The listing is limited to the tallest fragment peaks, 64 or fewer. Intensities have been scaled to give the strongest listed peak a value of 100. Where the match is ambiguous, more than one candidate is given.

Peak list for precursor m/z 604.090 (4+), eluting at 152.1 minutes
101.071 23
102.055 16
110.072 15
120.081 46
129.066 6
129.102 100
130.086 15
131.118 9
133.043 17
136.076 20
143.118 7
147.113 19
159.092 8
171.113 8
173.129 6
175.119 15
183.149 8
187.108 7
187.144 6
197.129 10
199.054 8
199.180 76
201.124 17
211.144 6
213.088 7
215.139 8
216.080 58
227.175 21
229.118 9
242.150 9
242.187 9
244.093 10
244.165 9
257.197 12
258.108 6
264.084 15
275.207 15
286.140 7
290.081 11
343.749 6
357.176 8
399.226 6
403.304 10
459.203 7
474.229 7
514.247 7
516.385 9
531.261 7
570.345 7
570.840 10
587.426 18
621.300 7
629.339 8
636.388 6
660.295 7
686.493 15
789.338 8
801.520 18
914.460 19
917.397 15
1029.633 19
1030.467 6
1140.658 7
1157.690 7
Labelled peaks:
y1 +K: 147.113
y2 +K: 275.207
y3 +K: 403.304
y4 +L: 516.385
y5 +A: 587.426
y6 +V: 686.493
y6++: 343.749
y7 +D: 801.520
y9 +DL: 1029.633
y10 +Q: 1157.690
b2 +LL: 227.175
y1-H2O: 129.102
y1-NH3: 130.086
y2-H2O: 257.197
y10-NH3: 1140.658
y10-H2O++: 570.345
y10-NH3++: 570.840
a2: 199.180
int DVA: 286.140
int LQD: 357.176
int LDVA: 399.226
int LC[+57.0215]EK: 531.261
imm(Q): 101.071
imm(E): 102.055
imm(C(cam)): 133.043
Best hit: LLC[+57.0215]EKLEEQLQDLDVALKKK [confident, 99%]
PTMs: carbamidomethylation on C3 | Calculated monoisotopic mass: 2412.3298 Da | Matched intensity: 51% | Bond coverage: 10 of 19 | From protein: Remodeling and spacing factor 1 (RSF1, Q96T23) | Taxon: Homo sapiens | Observed mass: 2412.331 Da

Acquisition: Sample source (organism): Homo sapiens. Sample conditions: material: peripheral blood mononuclear cells; treatment: inflammatory stimulation plus dexamethasone; extract: nuclear proteins; method: Q Exactive LC-MS/MS. Digestion enzyme: trypsin. Ion dissociation was performed by HCD.